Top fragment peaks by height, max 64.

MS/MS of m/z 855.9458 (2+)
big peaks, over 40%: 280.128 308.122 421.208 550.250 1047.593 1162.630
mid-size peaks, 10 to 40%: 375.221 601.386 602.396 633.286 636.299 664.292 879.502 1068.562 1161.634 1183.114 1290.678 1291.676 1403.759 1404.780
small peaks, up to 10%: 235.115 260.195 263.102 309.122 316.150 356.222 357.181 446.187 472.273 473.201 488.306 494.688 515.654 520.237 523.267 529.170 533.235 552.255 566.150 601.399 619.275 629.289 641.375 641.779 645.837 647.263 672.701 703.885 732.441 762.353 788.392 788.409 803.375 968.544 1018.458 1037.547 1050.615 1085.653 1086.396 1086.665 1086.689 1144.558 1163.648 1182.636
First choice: (+57.02)-SYLENPAFMLLDLK
Assignment confidence: 0.75
Other candidates: something unlisted - 0.25
Identified fragments: 260.195 = y2 | 280.128 = a2 | 308.122 = b2 | 375.221 = y3 | 421.208 = b3 | 488.306 = y4 | 520.237 = internal YLEN | 550.250 = b4 | 601.386 = y5 | 636.299 = a5 | 645.837 = y11^2 | 647.263 = b5-NH3 | 664.292 = b5 | 732.441 = y6 | 879.502 = y7 | 1047.593 = y9 | 1161.634 = y10 | 1290.678 = y11 | 1403.759 = y12

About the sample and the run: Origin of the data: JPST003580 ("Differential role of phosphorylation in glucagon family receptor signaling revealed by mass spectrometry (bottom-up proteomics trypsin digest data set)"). Derived from Homo sapiens. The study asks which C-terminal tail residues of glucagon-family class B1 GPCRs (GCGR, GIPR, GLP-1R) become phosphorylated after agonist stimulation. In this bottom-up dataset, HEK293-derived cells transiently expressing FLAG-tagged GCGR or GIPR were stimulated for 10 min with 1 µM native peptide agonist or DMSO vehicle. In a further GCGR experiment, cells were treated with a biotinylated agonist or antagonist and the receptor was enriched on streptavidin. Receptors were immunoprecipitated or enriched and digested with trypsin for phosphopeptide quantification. The sample: strain: FreeStyle 293-F; material: cells; treatment: biotinylated GCGR agonist; dose: 1 µM; time: 10 min. Protease for the digest: trypsin.